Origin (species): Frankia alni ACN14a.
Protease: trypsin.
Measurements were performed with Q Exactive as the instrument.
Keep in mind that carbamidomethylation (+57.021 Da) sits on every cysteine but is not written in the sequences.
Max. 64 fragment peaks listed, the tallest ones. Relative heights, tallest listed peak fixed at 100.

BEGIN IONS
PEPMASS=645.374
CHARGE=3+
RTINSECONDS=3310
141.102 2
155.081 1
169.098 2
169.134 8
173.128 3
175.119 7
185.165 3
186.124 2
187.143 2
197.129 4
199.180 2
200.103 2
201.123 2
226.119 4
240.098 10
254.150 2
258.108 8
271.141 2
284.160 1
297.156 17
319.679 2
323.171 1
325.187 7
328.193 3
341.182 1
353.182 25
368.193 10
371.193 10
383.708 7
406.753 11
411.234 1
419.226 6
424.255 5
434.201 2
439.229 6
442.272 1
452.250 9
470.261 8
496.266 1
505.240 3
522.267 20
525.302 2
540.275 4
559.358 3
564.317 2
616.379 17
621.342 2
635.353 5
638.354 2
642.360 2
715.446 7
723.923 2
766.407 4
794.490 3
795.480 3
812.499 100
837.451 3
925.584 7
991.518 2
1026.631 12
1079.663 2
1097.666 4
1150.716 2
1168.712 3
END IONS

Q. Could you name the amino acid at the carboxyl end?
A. R, arginine.

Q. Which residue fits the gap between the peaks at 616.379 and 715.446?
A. Observed difference: 99.067. Matching residue: valine (V). Residue mass: 99.068.

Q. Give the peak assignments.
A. 175.119: y1; 559.358: y5; 616.379: y6; 715.446: y7; 812.499: y8; 406.753: y8(2+); 925.584: y9; 1026.631: y10; 1097.666: y11; 1168.712: y12; 258.108: b2; 371.193: b3; 470.261: b4; 638.354: b6; 766.407: b7; 837.451: b8; 794.490: y8-H2O; 1079.663: y11-H2O; 723.923: y15-H2O(2+); 240.098: b2-H2O; 353.182: b3-H2O; 452.250: b4-H2O; 991.518: b10-H2O; 141.102: int PA-CO; 169.098: int PA; 169.134: int VP-CO; 173.128: int SI-CO; 197.129: int VP; 200.103: int AQ; 201.123: int SI; 254.150: int PVG; 271.141: int AQA; 297.156: int PAQ; 341.182: int PVGS; 368.193: int PAQA; 439.229: int PAQAA; 525.302: int PVGSIA; 540.275: int PAQAAT

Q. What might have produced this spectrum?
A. EQLVPAQAATLPVGSIALR - 0.99

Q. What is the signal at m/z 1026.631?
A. The annotation at m/z 1026.631 is y10, which stands for the last 10 residues (TLPVGSIALR), charge 1+.

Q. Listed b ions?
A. b2, b3, b4, b6, b7 and b8.

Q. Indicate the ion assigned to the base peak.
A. Ion: y8. m/z: 812.499. Corresponds to the last 8 residues (PVGSIALR), charge 1+.

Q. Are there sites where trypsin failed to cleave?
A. No, none.